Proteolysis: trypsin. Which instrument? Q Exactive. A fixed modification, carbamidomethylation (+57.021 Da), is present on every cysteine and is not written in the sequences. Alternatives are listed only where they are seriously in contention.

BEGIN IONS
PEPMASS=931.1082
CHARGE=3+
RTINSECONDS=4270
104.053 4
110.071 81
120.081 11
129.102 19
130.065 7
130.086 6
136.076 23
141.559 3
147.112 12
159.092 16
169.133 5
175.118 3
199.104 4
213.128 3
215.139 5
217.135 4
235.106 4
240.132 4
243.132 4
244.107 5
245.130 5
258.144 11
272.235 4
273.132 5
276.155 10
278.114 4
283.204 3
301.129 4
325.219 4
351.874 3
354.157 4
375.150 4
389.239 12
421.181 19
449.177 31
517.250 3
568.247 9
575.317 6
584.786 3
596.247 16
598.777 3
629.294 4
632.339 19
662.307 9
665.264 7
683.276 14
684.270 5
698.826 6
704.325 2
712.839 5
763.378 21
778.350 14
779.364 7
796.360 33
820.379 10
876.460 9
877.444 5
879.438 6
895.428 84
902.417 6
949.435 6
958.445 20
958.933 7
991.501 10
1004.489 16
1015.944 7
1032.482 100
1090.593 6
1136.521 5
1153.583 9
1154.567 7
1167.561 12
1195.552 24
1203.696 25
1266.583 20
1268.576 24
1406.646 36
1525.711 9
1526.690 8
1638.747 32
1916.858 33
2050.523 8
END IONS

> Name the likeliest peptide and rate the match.
[Gln->pyro-Glu]-QEAHFSLVHYAGTVDYNIMGWLEK
Probability: 99%

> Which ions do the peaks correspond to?
M immonium at 104.05; H immonium at 110.07; F immonium at 120.08; y1-H2O+ at 129.10; y1-NH3+ at 130.09; Y immonium at 136.08; y1+ at 147.11; W immonium at 159.09; LE-CO internal at 215.14; IM-CO internal at 217.14; FS internal at 235.11; LE internal at 243.13; GW internal at 244.11; IM internal at 245.13; y2-H2O+ at 258.14; HY-CO internal at 273.13; y2+ at 276.16; YN internal at 278.11; HY internal at 301.13; MGW internal at 375.15; y3+ at 389.24; a4+ at 421.18; b4+ at 449.18; a5+ at 568.25; y4+ at 575.32; b5+ at 596.25; y5+ at 632.34; b12++ at 662.31; b6-H2O+ at 665.26; b6+ at 683.28; b13-NH3++ at 704.33; b13++ at 712.84; y6+ at 763.38; b7-H2O+ at 778.35; b7+ at 796.36; y7+ at 876.46; b8+ at 895.43; b17-H2O++ at 949.44; a9+ at 1004.49; b9+ at 1032.48; a10+ at 1167.56; b10+ at 1195.55; b11+ at 1266.58; b13-H2O+ at 1406.65; b15+ at 1638.75

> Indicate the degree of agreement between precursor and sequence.
The mass error is -3.0 ppm, as the calculated m/z is 931.1110.

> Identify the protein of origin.
Myosin-6 (Myh6, Q02566), residues 574 to 597.